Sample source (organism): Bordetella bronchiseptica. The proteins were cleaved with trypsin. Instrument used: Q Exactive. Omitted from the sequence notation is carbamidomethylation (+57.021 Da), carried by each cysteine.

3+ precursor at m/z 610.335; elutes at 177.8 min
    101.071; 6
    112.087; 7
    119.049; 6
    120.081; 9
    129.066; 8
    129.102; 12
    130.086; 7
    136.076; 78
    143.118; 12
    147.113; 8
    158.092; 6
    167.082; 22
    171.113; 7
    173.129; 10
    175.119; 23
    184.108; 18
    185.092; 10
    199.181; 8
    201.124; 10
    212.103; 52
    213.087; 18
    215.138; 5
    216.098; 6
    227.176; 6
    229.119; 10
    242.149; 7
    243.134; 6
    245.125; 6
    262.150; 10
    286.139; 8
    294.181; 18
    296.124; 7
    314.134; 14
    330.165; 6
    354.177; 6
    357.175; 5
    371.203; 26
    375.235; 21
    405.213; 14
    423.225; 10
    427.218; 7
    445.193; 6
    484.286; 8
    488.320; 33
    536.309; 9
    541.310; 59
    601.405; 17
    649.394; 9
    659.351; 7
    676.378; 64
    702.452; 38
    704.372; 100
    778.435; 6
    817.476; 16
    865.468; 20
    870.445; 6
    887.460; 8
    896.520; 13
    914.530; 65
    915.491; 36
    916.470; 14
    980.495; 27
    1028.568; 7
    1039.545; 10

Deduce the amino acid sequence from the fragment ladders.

A precursor at m/z 610.335 with charge 3+ means a neutral mass of 1827.983 Da.

y series, read from the C-terminus, beginning at water plus a proton (19.018):
y1 175.119: +156.101 = R
y2 262.150: +87.031 = S
y3 375.235: +113.085 = L/I
y4 488.320: +113.085 = L/I
y5 601.405: +113.085 = L/I
y6 702.452: +101.047 = T
y7 817.476: +115.024 = D
y8 914.530: +97.054 = P
y9 1028.568: +114.038 = N
Step from the last y ion to MH+: 800.42 = a gap, not read here

b series, reading in from the N-terminus, initial value a proton (1.007):
b ion 371.203: +370.196 = a gap, not read here
b ion 484.286: +113.083 = L/I
b ion 541.310: +57.024 = G
b ion 704.372: +163.062 = Y

The complement of y 1028.568 lies 97.06 from b 704.372: P

These singly charged ions give only part of the sequence: {370.196}LGYPNPDTLLLSR. Each L may be isoleucine.

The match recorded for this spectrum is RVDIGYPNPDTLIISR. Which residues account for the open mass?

RVD accounts for the 370.196 gap (calc. 370.196).
Peptide mass: 1827.984 Da (calculated).

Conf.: 99%
What each peak is: imm. R-NH3 112.09, imm. Y 136.08, internal-IG-CO 143.12, y1-NH3 158.09, internal-IG 171.11, internal-IS-CO 173.13, y1 175.12, internal-PN-CO 184.11, internal-PD-CO 185.09, internal-LI-CO 199.18, internal-IS 201.12, internal-PN 212.10, internal-PD 213.09, internal-TL 215.14, internal-LI 227.18, internal-DI 229.12, y2-NH3 245.13, y2 262.15, internal-DIG 286.14, internal-PDT-H2O 296.12, internal-PDT 314.13, internal-DTL 330.17, b3-NH3 354.18, b3 371.20, y3 375.24, internal-PDTL 427.22, b4 484.29, y4 488.32, b5 541.31, y5 601.41, a6 676.38, y6 702.45, b6 704.37, y7 817.48, y8-H2O 896.52, y8 914.53, y9 1028.57
Likely interfering peptide: AGLDSELIEFK, 2+, precursor 611.32. Ions: b2 129.07, y1 147.11, b3 242.15, y2 294.18, b4 357.18, y3 423.23, y4 536.31, y5 649.39, y6 778.44, y7 865.47, y8 980.50